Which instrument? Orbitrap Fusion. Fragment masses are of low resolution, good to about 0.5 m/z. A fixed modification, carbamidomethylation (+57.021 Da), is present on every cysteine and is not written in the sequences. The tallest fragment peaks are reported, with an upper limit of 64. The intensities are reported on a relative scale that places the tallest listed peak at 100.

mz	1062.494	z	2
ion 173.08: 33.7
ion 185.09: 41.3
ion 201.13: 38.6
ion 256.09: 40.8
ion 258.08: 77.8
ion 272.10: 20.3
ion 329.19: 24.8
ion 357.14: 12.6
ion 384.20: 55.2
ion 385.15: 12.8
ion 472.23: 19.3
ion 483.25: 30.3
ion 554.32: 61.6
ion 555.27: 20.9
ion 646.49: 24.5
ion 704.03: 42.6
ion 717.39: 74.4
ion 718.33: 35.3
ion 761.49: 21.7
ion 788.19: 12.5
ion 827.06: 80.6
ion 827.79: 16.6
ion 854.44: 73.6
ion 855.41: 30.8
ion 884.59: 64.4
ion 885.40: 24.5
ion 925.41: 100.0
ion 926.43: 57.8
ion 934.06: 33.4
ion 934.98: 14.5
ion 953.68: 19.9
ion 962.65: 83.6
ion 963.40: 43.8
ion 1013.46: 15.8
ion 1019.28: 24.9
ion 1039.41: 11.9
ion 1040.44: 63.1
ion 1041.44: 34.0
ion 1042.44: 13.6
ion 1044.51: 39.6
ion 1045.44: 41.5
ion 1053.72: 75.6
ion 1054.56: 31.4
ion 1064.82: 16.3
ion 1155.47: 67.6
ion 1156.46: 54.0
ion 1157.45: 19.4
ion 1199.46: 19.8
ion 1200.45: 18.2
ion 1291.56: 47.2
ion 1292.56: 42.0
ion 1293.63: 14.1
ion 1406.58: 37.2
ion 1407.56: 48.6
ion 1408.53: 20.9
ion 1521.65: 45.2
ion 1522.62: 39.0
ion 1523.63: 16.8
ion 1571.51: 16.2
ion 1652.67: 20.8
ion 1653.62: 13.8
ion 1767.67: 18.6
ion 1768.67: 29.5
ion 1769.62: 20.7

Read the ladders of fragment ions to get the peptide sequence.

Converting the precursor at m/z 1062.494 (2+) to neutral mass gives 2122.973 Da.

y-ion ladder, read starting at the C-terminus, from H2O plus a proton (19.018):
y(n) 185.09: +166.07 = an unassigned stretch
y(n) 256.09: +71.00 = A
y(n) 384.20: +128.11 = K/Q
y(n) 483.25: +99.05 = V
y(n) 554.32: +71.07 = A
y(n) 717.39: +163.07 = Y
y(n) 854.44: +137.05 = H
y(n) 925.41: +70.97 = A
y(n) 1040.44: +115.03 = D
y(n) 1155.47: +115.03 = D
y(n) 1291.56: +136.09 = an unassigned stretch
y(n) 1406.58: +115.02 = D
y(n) 1521.65: +115.07 = D
y(n) 1652.67: +131.02 = M
y(n) 1767.67: +115.00 = D
What is left from the last y ion to MH+: 356.31 = an unassigned stretch

The b series goes from the N-terminus, and its starting value is a proton (1.007):
b2 201.13: +200.12 = possibly A + E, or L/I + S, or T + V (order not shown)
b3 258.08: +56.95 = G
b4 357.14: +99.06 = V
b5 472.23: +115.09 = D
b(n) 1199.46: +727.23 = an unassigned stretch
b(n) 1407.56: +208.10 = possibly A + H (order not shown)

From these steps alone: (200.12 Da)GVDMDD(136.09 Da)DDAHYAV(K/Q)A(166.07 Da).

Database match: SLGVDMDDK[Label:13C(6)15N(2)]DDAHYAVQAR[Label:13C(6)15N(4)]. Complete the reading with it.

200.12 = SL (calculated 200.116)
136.09 = K[Label:13C(6)15N(2)] (calculated 136.109)
166.07 = R[Label:13C(6)15N(4)] (calculated 166.109)
Its calculated mass is 2122.971 Da, and the precursor gives 2122.973.

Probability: 0.99
Annotation: 185.09 y1; 256.09 y2; 384.20 y3; 483.25 y4; 554.32 y5; 717.39 y6; 854.44 y7; 925.41 y8; 1040.44 y9; 1155.47 y10; 1291.56 y11; 646.49 y11^2; 1406.58 y12; 704.03 y12^2; 1521.65 y13; 761.49 y13^2; 1652.67 y14; 827.06 y14^2; 1767.67 y15; 884.59 y15^2; 934.06 y16^2; 962.65 y17^2; 1019.28 y18^2; 201.13 b2; 258.08 b3; 357.14 b4; 472.23 b5; 1199.46 b11; 1407.56 b13; 173.08 a2; 329.19 a4; 1053.72 p-H2O^2; 385.15 y3 iso1; 555.27 y5 iso1; 855.41 y7 iso1; 926.43 y8 iso1; 1041.44 y9 iso1; 1156.46 y10 iso1; 1200.45 b11 iso1; 1292.56 y11 iso1; 1408.53 b13 iso1; 1522.62 y13 iso1; 1653.62 y14 iso1